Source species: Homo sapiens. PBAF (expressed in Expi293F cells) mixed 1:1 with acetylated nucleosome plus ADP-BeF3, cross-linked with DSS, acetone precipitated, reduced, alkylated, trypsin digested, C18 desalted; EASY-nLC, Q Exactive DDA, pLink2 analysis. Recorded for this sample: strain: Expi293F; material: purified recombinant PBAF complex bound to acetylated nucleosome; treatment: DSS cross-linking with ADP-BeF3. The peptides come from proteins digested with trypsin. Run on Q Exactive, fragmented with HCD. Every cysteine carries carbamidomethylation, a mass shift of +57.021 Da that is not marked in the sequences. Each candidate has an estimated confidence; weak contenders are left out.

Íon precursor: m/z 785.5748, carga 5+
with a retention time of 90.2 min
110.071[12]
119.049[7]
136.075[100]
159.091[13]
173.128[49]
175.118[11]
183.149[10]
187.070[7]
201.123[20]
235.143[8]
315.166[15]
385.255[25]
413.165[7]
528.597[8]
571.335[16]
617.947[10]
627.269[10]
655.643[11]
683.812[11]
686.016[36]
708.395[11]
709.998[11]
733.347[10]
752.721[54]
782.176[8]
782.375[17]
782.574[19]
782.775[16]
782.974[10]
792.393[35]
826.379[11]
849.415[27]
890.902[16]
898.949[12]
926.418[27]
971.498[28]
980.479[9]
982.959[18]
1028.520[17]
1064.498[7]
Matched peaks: 175.118 -> y1 +R | 385.255 -> y3 +PI | 571.335 -> y4 +W | 708.395 -> y5 +H | 792.393 -> y12²⁺ | 528.597 -> y12³⁺ | 849.415 -> y13²⁺ +N | 898.949 -> y14²⁺ +V | 980.479 -> y15²⁺ +Y | 627.269 -> b10²⁺ | 683.812 -> b11²⁺ +L | 733.347 -> b12²⁺ +V | 826.379 -> b14²⁺ +GE | 890.902 -> b15²⁺ +E | 926.418 -> b16²⁺ +A | 617.947 -> b16³⁺ | 982.959 -> b17²⁺ +L | 655.643 -> b17³⁺ | 1064.498 -> b18²⁺ +Y | 709.998 -> b18³⁺ | 782.176 -> parent-NH3⁵⁺ | 187.070 -> int. GE | 110.071 -> immonium H | 136.075 -> immonium Y | 159.091 -> immonium W | 782.375 -> parent-NH3⁵⁺ 13C | 782.574 -> parent-NH3⁵⁺ 13C2 | 782.775 -> parent-NH3⁵⁺ 13C3
Potential peptides:
- WTNTSHHPEYLVGEEALYVNPLDCYNIHWPIR (prob. 0.90)
Chemical formula: C180H255N47O51S
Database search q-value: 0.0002
Protein match: Actin-related protein 8 (ACTR8, Q9H981)
Residues: 156-187
Species: Homo sapiens
Precursor neutral mass: 3922.838 Da